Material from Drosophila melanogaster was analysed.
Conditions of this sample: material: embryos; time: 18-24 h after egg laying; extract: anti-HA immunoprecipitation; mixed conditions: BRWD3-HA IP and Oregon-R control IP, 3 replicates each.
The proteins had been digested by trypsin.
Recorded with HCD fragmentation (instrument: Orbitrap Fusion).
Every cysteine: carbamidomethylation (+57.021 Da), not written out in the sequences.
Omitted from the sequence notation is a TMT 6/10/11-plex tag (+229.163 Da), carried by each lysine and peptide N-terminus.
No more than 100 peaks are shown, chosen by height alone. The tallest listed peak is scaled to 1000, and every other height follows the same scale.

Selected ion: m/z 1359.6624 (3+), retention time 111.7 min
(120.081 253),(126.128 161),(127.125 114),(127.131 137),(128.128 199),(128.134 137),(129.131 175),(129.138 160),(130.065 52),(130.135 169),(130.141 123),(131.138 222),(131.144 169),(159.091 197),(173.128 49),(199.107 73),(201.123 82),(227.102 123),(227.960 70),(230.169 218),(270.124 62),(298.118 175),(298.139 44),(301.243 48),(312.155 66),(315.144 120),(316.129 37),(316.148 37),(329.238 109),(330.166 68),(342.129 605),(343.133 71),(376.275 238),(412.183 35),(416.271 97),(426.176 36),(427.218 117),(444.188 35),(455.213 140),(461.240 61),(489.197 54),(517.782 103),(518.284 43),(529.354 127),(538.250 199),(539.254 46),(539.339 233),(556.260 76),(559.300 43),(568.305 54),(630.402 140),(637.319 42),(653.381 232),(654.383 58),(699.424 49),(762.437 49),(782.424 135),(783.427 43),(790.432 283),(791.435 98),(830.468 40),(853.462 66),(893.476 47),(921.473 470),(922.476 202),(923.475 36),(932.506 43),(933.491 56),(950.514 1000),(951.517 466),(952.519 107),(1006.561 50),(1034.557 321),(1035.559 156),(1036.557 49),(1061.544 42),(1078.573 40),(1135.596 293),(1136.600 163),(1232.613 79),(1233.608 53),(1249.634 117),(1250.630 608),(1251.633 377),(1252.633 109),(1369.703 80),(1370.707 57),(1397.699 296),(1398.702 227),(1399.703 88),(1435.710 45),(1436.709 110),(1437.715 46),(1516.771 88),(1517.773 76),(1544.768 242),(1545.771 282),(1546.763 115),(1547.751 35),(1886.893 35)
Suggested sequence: VSLTCMITDFFPEDITVEWQWNGQPAENYK - firm
Chemical formula: C180[13C]8H276N40[15N]2O55S2 | Calculated mass: 4075.9742 Da | Error: -2.2 ppm | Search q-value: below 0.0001 | Residues whose order the peaks leave open: P12-Q20
Fragment matches: 120.081 (imm. F), 126.128 (reporter ion), 127.125 (reporter ion), 127.131 (reporter ion), 128.128 (reporter ion), 128.134 (reporter ion), 129.131 (reporter ion), 129.138 (reporter ion), 130.135 (reporter ion), 130.141 (reporter ion), 131.138 (reporter ion), 131.144 (reporter ion), 159.091 (imm. W), 173.128 (internal SL-28), 199.107 (internal PE-28), 201.123 (internal SL), 227.102 (internal PE), 230.169 (whole tag), 298.118 (internal EW-18), 298.139 (internal PAE), 301.243 (a1), 312.155 (internal ITD-18), 315.144 (internal WQ), 316.129 (internal EW), 316.148 (internal WQ isotope), 329.238 (b1), 330.166 (internal ITD), 342.129 (internal PED), 343.133 (internal PED isotope), 376.275 (y1), 412.183 (internal PAEN), 416.271 (b2), 426.176 (internal EWQ-18), 444.188 (internal EWQ), 455.213 (internal PEDI), 489.197 (internal FPED), 529.354 (b3), 539.339 (y2), 556.260 (internal PEDIT), 559.300 (y8-18^2+), 568.305 (y8^2+), 630.402 (b4), 653.381 (y3), 654.383 (y3 isotope), 762.437 (a5), 782.424 (y4), 783.427 (y4 isotope), 790.432 (b5), 791.435 (b5 isotope), 853.462 (y5), 893.476 (a6), 921.473 (b6), 922.476 (b6 isotope), 923.475 (b6 2nd isotope), 932.506 (y6-18), 933.491 (y6-17), 950.514 (y6), 951.517 (y6 isotope), 952.519 (y6 2nd isotope), 1006.561 (a7), 1034.557 (b7), 1035.559 (b7 isotope), 1036.557 (b7 2nd isotope), 1061.544 (y7-17), 1078.573 (y7), 1135.596 (b8), 1136.600 (b8 isotope), 1232.613 (b9-18), 1233.608 (b9-18 isotope), 1249.634 (y9), 1250.630 (b9), 1251.633 (b9 isotope), 1252.633 (b9 2nd isotope), 1369.703 (a10), 1370.707 (a10 isotope), 1397.699 (b10), 1398.702 (b10 isotope), 1399.703 (b10 2nd isotope), 1435.710 (y10), 1516.771 (a11), 1517.773 (a11 isotope), 1544.768 (b11), 1545.771 (y11-18), 1546.763 (y11-18 isotope)